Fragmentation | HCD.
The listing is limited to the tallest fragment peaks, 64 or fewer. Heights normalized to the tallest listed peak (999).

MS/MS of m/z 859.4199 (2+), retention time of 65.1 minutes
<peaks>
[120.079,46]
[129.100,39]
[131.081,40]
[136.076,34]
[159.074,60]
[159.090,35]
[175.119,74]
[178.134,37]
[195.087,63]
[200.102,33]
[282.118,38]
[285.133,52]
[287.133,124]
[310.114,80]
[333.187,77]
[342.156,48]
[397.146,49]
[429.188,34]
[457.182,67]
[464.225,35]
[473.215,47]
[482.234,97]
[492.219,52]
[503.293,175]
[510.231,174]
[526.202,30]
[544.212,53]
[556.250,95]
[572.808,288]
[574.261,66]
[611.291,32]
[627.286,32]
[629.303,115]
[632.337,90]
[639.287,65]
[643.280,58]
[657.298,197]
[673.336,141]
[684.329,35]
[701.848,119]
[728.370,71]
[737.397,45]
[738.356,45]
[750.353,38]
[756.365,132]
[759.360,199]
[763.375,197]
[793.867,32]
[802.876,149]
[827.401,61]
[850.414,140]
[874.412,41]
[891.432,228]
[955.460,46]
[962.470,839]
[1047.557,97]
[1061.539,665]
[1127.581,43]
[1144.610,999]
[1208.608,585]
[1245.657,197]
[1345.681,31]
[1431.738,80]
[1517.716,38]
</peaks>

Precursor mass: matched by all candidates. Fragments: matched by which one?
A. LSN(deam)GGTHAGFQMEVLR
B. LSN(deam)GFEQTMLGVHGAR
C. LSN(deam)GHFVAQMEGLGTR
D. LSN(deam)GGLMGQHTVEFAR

Candidate C, LSN(deam)GHFVAQMEGLGTR. Number of matched b and y ions: 7 for A, 7 for B, 19 for C and 7 for D.

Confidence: 0.99
Ion assignments: 120.079 -> immonium F | 131.081 -> int(GT-CO) | 159.074 -> int(GT) | 175.119 -> y1 | 195.087 -> int(GH) | 200.102 -> int(AQ) | 285.133 -> int(HF) | 310.114 -> int(N(deam)GH) | 333.187 -> y3 | 342.156 -> int(GHF) | 397.146 -> int(SN(deam)GH) | 457.182 -> int(N(deam)GHF) | 482.234 -> a5 | 492.219 -> b5-H2O | 503.293 -> y5 | 510.231 -> b5 | 629.303 -> a6 | 632.337 -> y6 | 639.287 -> b6-H2O | 657.298 -> b6 | 673.336 -> y12^2 | 684.329 -> b13-H2O^2 | 701.848 -> y13^2 | 728.370 -> a7 | 738.356 -> b7-H2O | 750.353 -> y14-H2O^2 | 756.365 -> b7 | 759.360 -> y14^2 | 763.375 -> y7 | 793.867 -> y15-H2O^2 | 802.876 -> y15^2 | 827.401 -> b8 | 850.414 -> prec-H2O^2 | 874.412 -> y8-NH3 | 891.432 -> y8 | 955.460 -> b9 | 962.470 -> y9 | 1061.539 -> y10 | 1208.608 -> y11 | 1517.716 -> y14